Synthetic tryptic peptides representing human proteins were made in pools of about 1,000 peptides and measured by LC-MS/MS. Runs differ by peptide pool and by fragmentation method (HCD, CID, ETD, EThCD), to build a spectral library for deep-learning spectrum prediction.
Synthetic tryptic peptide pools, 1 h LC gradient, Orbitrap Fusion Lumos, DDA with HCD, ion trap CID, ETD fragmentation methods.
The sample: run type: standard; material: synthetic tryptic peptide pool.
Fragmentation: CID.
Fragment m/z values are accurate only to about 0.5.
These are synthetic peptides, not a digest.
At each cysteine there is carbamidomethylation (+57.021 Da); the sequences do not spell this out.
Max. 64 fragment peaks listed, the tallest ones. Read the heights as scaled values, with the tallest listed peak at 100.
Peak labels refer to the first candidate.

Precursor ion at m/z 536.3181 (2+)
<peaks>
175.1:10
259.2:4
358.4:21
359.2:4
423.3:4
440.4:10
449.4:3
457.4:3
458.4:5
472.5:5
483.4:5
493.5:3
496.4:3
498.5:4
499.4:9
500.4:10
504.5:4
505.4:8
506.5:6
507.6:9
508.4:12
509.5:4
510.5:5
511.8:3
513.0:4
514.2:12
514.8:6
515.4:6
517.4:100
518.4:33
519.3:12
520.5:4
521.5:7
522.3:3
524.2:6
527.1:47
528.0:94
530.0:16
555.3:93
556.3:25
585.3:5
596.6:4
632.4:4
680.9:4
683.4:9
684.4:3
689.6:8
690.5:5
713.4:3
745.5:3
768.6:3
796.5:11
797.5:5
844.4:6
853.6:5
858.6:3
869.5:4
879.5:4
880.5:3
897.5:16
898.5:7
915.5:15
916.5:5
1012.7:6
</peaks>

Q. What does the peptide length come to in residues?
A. Number of residues: 9.

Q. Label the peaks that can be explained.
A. y1 (175.1), b4-NH3 (423.3), b4 (440.4), y8++ (458.4), y4-H2O (499.4), y4-NH3 (500.4), y4 (517.4), y4 isotope (518.4), parent-H2O++ (527.1), b5 (555.3), b5 isotope (556.3), y5 (632.4), b6 (683.4), b6 isotope (684.4), y6 (745.5), b7 (796.5), b7 isotope (797.5), y7 (858.6), a8 (869.5), b8-H2O (879.5), b8 (897.5), y8 (915.5), y8 isotope (916.5)

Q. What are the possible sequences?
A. RGLLDQLTR
Reliability: very high, 99%

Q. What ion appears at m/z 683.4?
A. The peak at m/z 683.4 is the ion b6, which here means the first 6 residues (RGLLDQ), charge 1+.

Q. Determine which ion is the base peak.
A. The peak at m/z 517.4 comes from y4, that is, the last 4 residues (QLTR), charge 1+.